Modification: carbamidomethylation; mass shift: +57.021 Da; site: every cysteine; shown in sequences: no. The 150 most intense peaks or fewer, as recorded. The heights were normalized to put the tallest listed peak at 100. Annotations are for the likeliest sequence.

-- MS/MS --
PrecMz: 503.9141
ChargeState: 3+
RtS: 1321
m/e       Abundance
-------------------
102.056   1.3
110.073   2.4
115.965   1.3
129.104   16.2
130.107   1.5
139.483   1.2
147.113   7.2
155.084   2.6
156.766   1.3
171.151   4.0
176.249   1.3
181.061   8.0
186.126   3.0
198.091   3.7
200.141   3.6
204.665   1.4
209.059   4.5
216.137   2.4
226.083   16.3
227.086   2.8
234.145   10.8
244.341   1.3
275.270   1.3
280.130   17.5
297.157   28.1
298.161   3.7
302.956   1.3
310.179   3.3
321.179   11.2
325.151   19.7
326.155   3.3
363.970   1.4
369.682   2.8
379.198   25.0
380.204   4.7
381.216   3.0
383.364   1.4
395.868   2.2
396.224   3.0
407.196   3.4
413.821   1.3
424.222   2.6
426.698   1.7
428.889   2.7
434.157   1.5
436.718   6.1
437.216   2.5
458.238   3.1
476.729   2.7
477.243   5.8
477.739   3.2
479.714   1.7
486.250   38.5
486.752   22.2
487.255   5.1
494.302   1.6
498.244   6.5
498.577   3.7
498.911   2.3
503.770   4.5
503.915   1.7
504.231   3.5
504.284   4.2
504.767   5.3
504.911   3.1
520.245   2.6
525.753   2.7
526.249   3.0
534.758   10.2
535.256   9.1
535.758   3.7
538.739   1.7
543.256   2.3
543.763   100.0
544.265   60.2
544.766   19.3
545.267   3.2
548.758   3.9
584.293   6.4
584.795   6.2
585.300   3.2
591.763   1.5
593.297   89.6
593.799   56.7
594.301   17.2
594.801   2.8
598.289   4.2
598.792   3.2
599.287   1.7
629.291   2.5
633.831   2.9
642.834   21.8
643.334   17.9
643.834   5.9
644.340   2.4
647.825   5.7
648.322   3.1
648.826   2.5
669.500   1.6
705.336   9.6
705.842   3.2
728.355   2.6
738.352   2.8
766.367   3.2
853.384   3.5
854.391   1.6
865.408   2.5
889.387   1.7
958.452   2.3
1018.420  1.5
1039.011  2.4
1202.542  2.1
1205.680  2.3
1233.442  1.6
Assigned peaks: 543.763 [y9++], 593.297 [y10++], 544.265 [y9++ isotope], 593.799 [y10++ isotope], 486.250 [y8++], 297.157 [a3+], 486.752 [y8++ isotope], 642.834 [y11++], 325.151 [b3+], 544.766 [y9++ 2nd isotope], 643.334 [y11++ isotope], 594.301 [y10++ 2nd isotope], 226.083 [b2+], 321.179 [y3+], 234.145 [y2+], 534.758 [y9-H2O++], 535.256 [y9-H2O++ isotope], 147.113 [y1+], 498.244 [precursor-NH3+++], 584.293 [y10-H2O++], 584.795 [y10-H2O++ isotope], 436.718 [y7++], 643.834 [y11++ 2nd isotope], 477.243 [y8-H2O++], 487.255 [y8++ 2nd isotope], 209.059 [b2-NH3+], 535.758 [y9-H2O++ 2nd isotope], 498.577 [precursor-NH3+++ isotope], 198.091 [a2+], 298.161 [a3+ isotope], 407.196 [b4-NH3+], 326.155 [b3+ isotope], 477.739 [y8-NH3++], 585.300 [y10-H2O++ 2nd isotope], 545.267 [y9++ 3rd isotope], 458.238 [y4+], 396.224 [a4+], 633.831 [y11-H2O++], 594.801 [y10++ 3rd isotope], 227.086 [b2+ isotope], 428.889 [y11+++], 424.222 [b4+], 437.216 [y7++ isotope], 644.340 [y11++ 3rd isotope], 110.073 [imm H], 216.137 [y2-H2O+], 498.911 [precursor-NH3+++ 2nd isotope], 395.868 [y10+++], 503.915 [precursor+++], 102.056 [imm E]
Leading candidate: [Gln->pyro-Glu]-QNVVDVREEHSSK (99%)
Share of listed intensity explained: 75%
Organism: Homo sapiens
Order taken from the database: Q1-N2, R7-E9

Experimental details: The sample material stems from Homo sapiens. Fragmentation mode: HCD.